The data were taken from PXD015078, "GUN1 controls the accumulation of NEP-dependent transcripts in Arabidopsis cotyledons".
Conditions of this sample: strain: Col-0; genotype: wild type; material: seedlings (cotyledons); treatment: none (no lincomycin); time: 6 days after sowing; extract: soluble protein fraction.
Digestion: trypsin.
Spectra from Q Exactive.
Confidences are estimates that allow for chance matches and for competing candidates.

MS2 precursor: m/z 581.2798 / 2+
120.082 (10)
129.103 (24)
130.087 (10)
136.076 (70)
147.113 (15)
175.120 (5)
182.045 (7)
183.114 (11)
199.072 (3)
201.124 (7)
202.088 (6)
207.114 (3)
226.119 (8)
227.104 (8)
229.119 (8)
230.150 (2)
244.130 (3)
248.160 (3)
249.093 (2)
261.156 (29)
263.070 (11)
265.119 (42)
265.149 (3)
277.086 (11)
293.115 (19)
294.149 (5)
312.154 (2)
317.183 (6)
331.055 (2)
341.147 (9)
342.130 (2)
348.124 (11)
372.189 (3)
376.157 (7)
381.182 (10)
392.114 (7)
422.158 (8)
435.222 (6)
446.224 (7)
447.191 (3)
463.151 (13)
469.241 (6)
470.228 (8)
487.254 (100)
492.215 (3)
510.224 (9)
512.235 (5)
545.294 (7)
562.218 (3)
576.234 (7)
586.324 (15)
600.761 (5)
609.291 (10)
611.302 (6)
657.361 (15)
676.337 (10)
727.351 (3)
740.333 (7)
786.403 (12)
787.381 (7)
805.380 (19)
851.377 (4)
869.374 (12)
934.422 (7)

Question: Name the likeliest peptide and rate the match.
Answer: {"LDM(+15.99)EAVPENK": "near certain, 99%"}

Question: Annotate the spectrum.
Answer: 129.103 = y1-H2O; 130.087 = y1-NH3; 147.113 = y1; 201.124 = a2; 229.119 = b2; 244.130 = y2-NH3; 261.156 = y2; 341.147 = int PEN; 348.124 = int M(+15.99)EA; 372.189 = y3-H2O; 376.157 = b3; 392.114 = int DM(+15.99)E; 447.191 = int M(+15.99)EAV; 463.151 = int DM(+15.99)EA; 469.241 = y4-H2O; 470.228 = y4-NH3; 487.254 = y4; 512.235 = b5-CH4SO; 576.234 = b5; 586.324 = y5; 611.302 = b6-CH4SO; 657.361 = y6; 786.403 = y7

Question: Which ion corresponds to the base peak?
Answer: The ion y4 accounts for m/z 487.254: the last 4 residues (PENK), charge 1+.

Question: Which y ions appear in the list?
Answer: y1, y2, y4, y5, y6 and y7.